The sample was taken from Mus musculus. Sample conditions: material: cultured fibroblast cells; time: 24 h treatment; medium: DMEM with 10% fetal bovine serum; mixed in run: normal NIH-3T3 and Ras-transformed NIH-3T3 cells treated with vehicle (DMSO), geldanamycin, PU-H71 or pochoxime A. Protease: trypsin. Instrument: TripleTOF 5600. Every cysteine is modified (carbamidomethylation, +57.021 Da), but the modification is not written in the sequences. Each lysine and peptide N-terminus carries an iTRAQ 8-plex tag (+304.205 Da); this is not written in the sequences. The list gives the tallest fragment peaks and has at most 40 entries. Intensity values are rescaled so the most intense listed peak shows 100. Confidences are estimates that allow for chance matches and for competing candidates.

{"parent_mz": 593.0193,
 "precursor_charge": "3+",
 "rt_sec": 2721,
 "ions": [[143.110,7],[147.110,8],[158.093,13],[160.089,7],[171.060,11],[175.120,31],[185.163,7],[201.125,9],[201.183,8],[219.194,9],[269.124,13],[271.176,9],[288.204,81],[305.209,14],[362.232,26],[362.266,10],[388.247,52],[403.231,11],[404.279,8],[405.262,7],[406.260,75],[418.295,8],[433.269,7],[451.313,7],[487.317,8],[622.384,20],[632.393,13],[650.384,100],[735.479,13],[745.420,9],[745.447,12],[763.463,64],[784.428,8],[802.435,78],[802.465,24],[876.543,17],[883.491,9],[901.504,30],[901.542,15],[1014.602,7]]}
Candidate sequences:
#1 TPFLLVGTQIDLR (confidence 99%)
Monoisotopic mass: 1776.0452 Da
Precursor error: -5.1 ppm
Bonds covered: 9 of 12
Source protein: Cell division control protein 42 homolog (Cdc42, P60766)
Organism: Mus musculus
Order not fixed by the main ion series: P2-F3, T8-I10
Ions assigned:
mz,ion
158.093,y1-NH3
175.120,y1
271.176,y2-NH3
288.204,y2
403.231,y3
406.260,b1
622.384,a3
650.384,b3
745.420,y6
745.447,b4-H2O
763.463,b4
784.428,y7-H2O
802.435,y7
876.543,b5
883.491,y8-H2O
901.504,y8
1014.602,y9